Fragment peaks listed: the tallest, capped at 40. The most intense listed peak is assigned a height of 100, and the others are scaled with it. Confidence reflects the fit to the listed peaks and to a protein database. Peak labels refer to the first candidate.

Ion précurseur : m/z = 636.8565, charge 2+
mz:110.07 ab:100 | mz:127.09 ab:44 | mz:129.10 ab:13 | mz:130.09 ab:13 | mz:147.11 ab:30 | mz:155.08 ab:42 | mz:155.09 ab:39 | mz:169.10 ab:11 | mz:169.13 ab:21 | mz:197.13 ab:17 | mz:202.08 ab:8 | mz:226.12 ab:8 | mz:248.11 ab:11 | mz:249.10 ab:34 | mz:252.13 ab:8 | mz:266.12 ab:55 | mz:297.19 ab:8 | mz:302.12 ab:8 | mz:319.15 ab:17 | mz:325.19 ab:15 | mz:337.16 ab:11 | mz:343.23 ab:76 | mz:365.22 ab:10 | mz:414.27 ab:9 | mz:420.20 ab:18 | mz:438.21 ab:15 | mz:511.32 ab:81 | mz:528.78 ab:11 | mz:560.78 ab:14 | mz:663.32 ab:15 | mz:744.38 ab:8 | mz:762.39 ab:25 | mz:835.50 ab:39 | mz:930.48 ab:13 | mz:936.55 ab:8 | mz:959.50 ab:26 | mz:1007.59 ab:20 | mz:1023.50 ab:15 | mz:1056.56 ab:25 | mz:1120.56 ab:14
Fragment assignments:
y(1): 147.11
y(3): 343.23
y(4): 414.27
y(5): 511.32
y(9): 835.50
y(10): 936.55
y(11): 1007.59
b(2): 266.12
b(3): 337.16
b(4): 438.21
b(7): 663.32
b(8): 762.39
b(10): 930.48
y(1)-H2O: 129.10
y(1)-NH3: 130.09
b(2)-H2O: 248.11
b(2)-NH3: 249.10
b(3)-H2O: 319.15
b(4)-H2O: 420.20
b(8)-H2O: 744.38
int(PG-CO): 127.09
int(PG): 155.08
int(PA): 169.10
int(VP-CO): 169.13
int(VP): 197.13
int(PGA): 226.12
int(PGAV): 325.19
int(VPAP): 365.22
Imm-H: 110.07
Call: HQATPGAVPAPVK - 99%
Mods: none | Theoretical neutral mass: 1271.6986 Da | Cleavages seen: 8 of 12 | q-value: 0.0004 | Protein match: Uncharacterized protein LOC118269000 isoform X4 (LOC118269000, A0A9R0EK25) | Position in protein: 105-117 | Protein's organism: Spodoptera frugiperda | Residues whose order the peaks leave open: H1-Q2, P5-A7, P11-V12

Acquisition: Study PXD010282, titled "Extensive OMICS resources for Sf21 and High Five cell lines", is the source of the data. Species listed for the study: Spodoptera frugiperda and Trichoplusia ni. The sample: strain: Sf21; material: cells; extract: tryptic peptides, high pH reversed-phase prefractionated; method: MaxQuant Andromeda peak list, HCD FTMS. Enzymatic digestion was performed using trypsin. Charge deconvolution was applied to those fragments whose charge was readable.